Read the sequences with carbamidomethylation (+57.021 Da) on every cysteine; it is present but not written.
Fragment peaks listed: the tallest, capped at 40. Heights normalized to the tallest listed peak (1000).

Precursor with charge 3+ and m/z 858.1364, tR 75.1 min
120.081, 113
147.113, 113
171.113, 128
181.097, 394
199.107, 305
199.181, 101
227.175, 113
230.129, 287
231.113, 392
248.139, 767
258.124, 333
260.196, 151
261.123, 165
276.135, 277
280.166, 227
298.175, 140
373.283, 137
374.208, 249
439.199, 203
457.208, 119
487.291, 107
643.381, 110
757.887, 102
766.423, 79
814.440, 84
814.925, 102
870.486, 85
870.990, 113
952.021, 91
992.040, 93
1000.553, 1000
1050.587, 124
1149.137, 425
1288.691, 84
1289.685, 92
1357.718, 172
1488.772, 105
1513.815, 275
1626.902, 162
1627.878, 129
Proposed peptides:
1. QFPTVPYLLGVTNHEFGWLLLK [90%]
Chemical formula: C126H186N28O30; Theoretical neutral mass: 2571.3890 Da; Precursor error: -0.6 ppm; Matched intensity: 79%; Backbone bonds with an ion: 10 of 21; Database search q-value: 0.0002; Residues whose order the peaks leave open: Q1-F2, P3-V5, G10-V11, T12-L19
Ion assignments: [(120.081, "immonium F"), (147.113, "y1"), (171.113, "LG internal"), (181.097, "PT-18 internal"), (199.107, "PT internal"), (199.181, "LL-28 internal"), (227.175, "LL internal"), (248.139, "a2"), (258.124, "b2-18"), (260.196, "y2"), (261.123, "PY internal"), (276.135, "b2"), (280.166, "PTV-18 internal"), (298.175, "PTV internal"), (373.283, "y3"), (374.208, "PYL internal"), (457.208, "b4-17"), (487.291, "PYLL internal"), (643.381, "PYLLGV internal"), (766.423, "y20^3+"), (870.486, "y15^2+"), (870.990, "y15^2+ 13C"), (952.021, "y16^2+"), (992.040, "y17-17^2+"), (1000.553, "y17^2+"), (1149.137, "y20^2+"), (1357.718, "y11"), (1513.815, "y13"), (1626.902, "y14")]

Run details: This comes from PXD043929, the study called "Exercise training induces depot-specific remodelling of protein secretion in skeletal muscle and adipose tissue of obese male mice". The sample material stems from Mus musculus. Recorded for this sample: material: visceral (epididymal) adipose tissue explant secretome; treatment: exercise training; health: obese; medium: EX-CELL 325 PF CHO serum-free medium. Proteolysis: trypsin.